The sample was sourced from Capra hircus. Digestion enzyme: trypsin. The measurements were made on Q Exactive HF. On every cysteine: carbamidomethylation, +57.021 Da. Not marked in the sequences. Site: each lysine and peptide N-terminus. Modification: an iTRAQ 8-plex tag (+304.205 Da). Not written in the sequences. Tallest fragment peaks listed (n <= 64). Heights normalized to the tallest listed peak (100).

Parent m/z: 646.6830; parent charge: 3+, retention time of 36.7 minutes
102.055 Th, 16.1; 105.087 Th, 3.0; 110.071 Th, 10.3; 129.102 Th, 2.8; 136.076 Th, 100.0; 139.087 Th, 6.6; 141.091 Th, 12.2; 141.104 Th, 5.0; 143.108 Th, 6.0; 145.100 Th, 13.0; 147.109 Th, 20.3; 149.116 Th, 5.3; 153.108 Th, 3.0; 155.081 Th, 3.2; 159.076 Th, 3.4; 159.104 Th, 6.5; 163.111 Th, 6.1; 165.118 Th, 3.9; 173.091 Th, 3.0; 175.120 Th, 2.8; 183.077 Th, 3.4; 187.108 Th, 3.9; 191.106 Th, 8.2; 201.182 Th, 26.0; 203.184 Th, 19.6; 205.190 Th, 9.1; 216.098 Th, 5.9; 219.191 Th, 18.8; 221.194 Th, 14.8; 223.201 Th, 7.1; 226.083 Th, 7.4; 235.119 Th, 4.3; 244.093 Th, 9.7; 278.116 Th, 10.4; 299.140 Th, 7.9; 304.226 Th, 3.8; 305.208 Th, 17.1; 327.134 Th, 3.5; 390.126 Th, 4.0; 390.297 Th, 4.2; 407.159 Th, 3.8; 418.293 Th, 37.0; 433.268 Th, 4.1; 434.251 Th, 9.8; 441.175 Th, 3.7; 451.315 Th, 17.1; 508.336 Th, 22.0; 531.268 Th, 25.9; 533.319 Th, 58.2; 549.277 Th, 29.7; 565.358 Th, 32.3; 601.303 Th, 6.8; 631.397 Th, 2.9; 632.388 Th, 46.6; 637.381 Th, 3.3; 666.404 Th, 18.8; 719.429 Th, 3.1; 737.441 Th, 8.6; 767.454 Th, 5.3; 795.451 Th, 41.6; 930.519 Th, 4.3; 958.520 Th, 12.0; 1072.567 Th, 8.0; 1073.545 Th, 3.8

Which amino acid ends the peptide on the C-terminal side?
Lysine, K.

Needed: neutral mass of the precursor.
Result 1937.027 Da; calc: (m/z − 1.00728) × 3.

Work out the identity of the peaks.
451.315,y1
508.336,y2
565.358,y3
666.404,y4
737.441,y5
418.293,b1
533.319,b2
632.388,b3
795.451,b4
958.520,b5
719.429,y5-H2O
390.297,a1
767.454,a4
930.519,a5
155.081,int AT-H2O
159.076,int TG
173.091,int AT
216.098,int TGG
244.093,int NE
327.134,int YY
441.175,int YYN
102.055,imm. E
136.076,imm. Y

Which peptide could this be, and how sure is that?
#1 IN[+0.9840]VYYNEATGGK | 99%

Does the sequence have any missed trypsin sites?
No missed sites.

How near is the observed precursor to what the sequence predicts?
The calculated m/z equals 646.6858; accordingly, the error equals -4.3 ppm.